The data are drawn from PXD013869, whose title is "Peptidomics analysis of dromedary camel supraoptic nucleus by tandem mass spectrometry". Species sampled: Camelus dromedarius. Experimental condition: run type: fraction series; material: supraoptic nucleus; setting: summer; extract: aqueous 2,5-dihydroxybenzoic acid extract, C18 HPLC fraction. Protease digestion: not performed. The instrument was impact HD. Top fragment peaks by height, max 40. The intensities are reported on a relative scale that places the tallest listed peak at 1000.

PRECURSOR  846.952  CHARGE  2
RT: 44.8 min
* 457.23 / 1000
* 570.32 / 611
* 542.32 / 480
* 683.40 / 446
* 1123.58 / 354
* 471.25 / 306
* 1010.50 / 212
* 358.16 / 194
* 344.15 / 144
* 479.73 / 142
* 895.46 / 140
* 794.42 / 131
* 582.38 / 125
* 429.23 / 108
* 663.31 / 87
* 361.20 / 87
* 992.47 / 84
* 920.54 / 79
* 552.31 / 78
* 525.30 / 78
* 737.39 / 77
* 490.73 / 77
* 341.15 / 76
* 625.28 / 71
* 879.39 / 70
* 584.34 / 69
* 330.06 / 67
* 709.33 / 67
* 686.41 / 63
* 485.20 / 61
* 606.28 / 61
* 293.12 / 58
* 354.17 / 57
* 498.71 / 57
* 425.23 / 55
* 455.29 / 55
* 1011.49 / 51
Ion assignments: 344.15 int. VED | 358.16 int. EDI | 361.20 y3 | 429.23 a4 | 457.23 b4 | 471.25 int. EDII | 542.32 a5 | 552.31 b5-H2O | 570.32 b5 | 683.40 b6 | 737.39 y6 | 794.42 y7 | 895.46 y8 | 992.47 y9-H2O | 1010.50 y9 | 1011.49 y9 13C | 1123.58 y10
Shortlist:
1) IVEDIIDTGKTM[Oxidation]QTL [0.99]
PTMs: oxidation on M12; Chemical formula: C72H125N17O27S; Monoisotopic mass: 1691.8652 Da; Matched intensity: 75%; Protein: Hypoxanthine phosphoribosyltransferase (Cadr_000002689, A0A5N4C1B7); Protein positions: 132-146; Species: Camelus dromedarius; Observed mass: 1691.889 Da; Stretches of unproven order: I1-D4, K10-M12, Q13-L15